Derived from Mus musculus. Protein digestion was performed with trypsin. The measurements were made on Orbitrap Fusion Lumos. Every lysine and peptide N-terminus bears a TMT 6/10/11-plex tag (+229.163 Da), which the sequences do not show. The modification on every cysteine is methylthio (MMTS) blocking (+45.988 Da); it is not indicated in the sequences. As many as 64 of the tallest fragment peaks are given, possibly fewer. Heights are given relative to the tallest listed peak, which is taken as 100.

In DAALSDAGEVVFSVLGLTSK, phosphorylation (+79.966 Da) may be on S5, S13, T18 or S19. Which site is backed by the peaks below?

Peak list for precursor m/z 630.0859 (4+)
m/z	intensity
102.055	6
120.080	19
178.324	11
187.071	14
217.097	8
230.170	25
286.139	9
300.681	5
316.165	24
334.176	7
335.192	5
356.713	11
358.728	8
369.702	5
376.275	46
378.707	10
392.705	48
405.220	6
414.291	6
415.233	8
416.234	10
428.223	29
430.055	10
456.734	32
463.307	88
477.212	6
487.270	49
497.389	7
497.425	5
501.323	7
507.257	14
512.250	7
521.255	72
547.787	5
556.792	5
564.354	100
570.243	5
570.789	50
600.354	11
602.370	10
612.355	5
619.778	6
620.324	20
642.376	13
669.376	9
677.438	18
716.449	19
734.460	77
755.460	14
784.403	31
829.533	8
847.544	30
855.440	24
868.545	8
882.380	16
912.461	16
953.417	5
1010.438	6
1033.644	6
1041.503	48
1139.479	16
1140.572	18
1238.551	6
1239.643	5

Result: site S5, DAALS[Phospho]DAGEVVFSVLGLTSK. The modification must be on S5, not on S13, to fit b6+ at 882.380, y8+ at 1033.644 and b9+ at 1139.479. What is seen for y3+ at 564.354, y5+ at 734.460 and y6+ at 847.544 fits S5 and does not fit T18. The fragment evidence, y2+ at 463.307, y3+ at 564.354 and y5+ at 734.460, agrees with S5 but not with S19.

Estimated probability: 0.99
Fragment ions:
m/z 564.35: y3+
m/z 463.31: y2+
m/z 734.46: y5+
m/z 487.27: b3+
m/z 1041.50: b9-H3PO4+
m/z 376.28: y1+
m/z 784.40: b6-H3PO4+
m/z 847.54: y6+
m/z 230.17: whole tag
m/z 316.17: internal VFS-H2O
m/z 855.44: b7-H3PO4+
m/z 120.08: imm. F
m/z 716.45: y5-H2O+
m/z 1140.57: b10-H3PO4+
m/z 677.44: y4+
m/z 912.46: b8-H3PO4+
m/z 1139.48: b9+
m/z 882.38: b6+
m/z 187.07: internal DA
m/z 600.35: b4+
m/z 416.23: b2+
m/z 669.38: b5-H3PO4+
m/z 286.14: internal GEV
m/z 829.53: y6-H2O+
m/z 358.73: y5-H2O++
m/z 334.18: internal VFS
m/z 102.06: imm. E
m/z 1033.64: y8+
m/z 1010.44: b8+
m/z 1238.55: b10+
m/z 953.42: b7+
m/z 1239.64: b11-H3PO4+